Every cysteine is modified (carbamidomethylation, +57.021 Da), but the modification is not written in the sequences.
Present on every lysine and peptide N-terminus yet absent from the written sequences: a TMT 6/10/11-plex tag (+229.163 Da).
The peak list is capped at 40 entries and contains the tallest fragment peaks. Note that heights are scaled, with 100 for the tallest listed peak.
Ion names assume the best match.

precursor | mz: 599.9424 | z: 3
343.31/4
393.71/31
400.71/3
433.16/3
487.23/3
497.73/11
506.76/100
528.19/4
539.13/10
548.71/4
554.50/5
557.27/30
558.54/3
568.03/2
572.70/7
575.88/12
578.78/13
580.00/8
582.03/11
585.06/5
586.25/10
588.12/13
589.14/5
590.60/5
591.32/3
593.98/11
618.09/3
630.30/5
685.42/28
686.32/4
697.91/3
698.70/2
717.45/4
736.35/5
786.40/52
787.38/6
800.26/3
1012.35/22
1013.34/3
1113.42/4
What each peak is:
393.71  b(5)++
400.71  y(6)++
433.16  b(6)-H2O++
487.23  b(2)
497.73  y(8)-H2O++
506.76  y(8)++
539.13  y(4)
557.27  y(9)++ or b(8)++
586.25  b(3)
593.98  precursor-H2O+++
630.30  b(9)++
685.42  b(4)
786.40  b(5)
787.38  b(5) iso1
800.26  y(6)
1012.35  y(8)
1013.34  y(8) iso1
1113.42  y(9)
Peptide call: QEVVTPDNM[Oxidation]CM[Oxidation]GR
Confidence in the match: confident
Other possibilities: none in contention
Mods: oxidation on M9 and oxidation on M11
Mass error: -0.3 ppm
Taxon: Homo sapiens

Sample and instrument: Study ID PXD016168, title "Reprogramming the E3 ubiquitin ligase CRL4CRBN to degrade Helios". Sample organism: Homo sapiens. The sample: run type: fraction series; strain: Jurkat; material: cells; health: T-cell acute lymphoblastic leukemia cell line; time: 4 hours; tmt channels: vehicle (DMSO) x3, ALV1 1 µM, ALV2 1 µM; fraction: 5. Cleavage enzyme: trypsin. Acquisition details: instrument Orbitrap Fusion Lumos, fragmentation CID. Fragment tolerance: 0.5 m/z.